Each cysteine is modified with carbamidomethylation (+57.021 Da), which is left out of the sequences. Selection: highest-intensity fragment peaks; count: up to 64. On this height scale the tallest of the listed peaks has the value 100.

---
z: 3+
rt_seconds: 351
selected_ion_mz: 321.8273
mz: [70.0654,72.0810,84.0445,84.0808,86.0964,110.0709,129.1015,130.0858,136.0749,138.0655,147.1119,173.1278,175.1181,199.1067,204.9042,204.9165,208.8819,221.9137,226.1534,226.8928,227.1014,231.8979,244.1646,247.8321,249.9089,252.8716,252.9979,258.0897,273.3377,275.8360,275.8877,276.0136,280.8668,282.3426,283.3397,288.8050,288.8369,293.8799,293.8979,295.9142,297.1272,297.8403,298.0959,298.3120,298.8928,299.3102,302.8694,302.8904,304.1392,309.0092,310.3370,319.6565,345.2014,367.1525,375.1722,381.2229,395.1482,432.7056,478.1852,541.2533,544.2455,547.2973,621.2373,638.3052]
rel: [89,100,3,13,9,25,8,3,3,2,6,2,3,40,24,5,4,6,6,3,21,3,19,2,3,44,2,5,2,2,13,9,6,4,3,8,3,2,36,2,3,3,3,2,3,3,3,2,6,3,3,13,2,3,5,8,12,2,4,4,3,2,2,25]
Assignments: 147.1119 y1 | 244.1646 y2 | 381.2229 y3 | 541.2533 y4 | 638.3052 y5 | 319.6565 y5++ | 432.7056 y7++ | 288.8050 y7+++ | 129.1015 y1-H2O | 130.0858 y1-NH3 | 226.1534 y2-H2O | 375.1722 y6-H2O++ | 199.1067 internal PE-CO | 227.1014 internal PE | 258.0897 internal PC | 298.0959 internal CH | 395.1482 internal PCH | 70.0654 immonium P | 72.0810 immonium V | 84.0445 immonium E-H2O | 84.0808 immonium K-NH3 | 110.0709 immonium H
Candidate sequences:
* VPEPCHPK, 99%
Modified residues: only the fixed ones; Mass error: -4.5 ppm; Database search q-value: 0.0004; Protein: Cornifin-B (Sprr1b, Q62267); Residues: 45-52; Observed mass: 962.460 Da; Residues whose order the peaks leave open: P2-E3

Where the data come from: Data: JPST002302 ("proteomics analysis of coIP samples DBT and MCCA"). This one is from Mus musculus. Sample details: genotype: wild type; treatment: anti-DBT antibody pull-down. The proteins were cleaved with trypsin. MS/MS on Q Exactive, fragmentation by HCD.